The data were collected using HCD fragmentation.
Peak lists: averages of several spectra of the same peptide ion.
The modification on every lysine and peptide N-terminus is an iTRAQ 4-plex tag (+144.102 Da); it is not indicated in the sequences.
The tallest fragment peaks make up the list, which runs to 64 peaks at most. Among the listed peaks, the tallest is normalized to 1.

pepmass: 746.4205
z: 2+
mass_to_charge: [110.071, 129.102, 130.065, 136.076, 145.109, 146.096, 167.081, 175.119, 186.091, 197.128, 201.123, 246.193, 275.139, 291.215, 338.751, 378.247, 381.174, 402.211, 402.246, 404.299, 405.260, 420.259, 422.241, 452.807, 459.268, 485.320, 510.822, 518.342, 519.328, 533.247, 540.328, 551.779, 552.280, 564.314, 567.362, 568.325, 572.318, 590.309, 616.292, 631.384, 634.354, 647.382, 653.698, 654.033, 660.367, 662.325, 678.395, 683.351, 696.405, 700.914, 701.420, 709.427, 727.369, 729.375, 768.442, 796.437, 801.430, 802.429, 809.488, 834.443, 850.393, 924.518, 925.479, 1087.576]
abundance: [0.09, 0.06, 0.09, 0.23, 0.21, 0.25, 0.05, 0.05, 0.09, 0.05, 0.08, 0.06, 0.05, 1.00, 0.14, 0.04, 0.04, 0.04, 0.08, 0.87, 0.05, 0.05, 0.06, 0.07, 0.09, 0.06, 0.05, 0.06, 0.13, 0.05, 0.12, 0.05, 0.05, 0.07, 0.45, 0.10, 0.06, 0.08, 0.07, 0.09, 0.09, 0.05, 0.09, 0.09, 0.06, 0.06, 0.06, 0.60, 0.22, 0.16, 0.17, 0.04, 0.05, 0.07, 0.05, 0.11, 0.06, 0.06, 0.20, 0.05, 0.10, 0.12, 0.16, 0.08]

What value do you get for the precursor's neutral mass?
Taking the proton mass 1.00728 off the m/z and then multiplying by 2 gives 1490.826 Da.

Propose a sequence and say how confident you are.
LFYDIEYIK 99%

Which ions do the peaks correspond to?
136.076 -> imm. Y, 145.109 -> tag ion, 291.215 -> y(1), 404.299 -> y(2), 405.260 -> b(2), 540.328 -> a(3), 567.362 -> y(3), 568.325 -> b(3), 678.395 -> y(4)-H2O, 683.351 -> b(4), 696.405 -> y(4), 768.442 -> a(5), 796.437 -> b(5), 809.488 -> y(5), 924.518 -> y(6), 925.479 -> b(6), 1087.576 -> y(7)

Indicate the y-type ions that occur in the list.
y1, y2, y3, y4, y5, y6 and y7.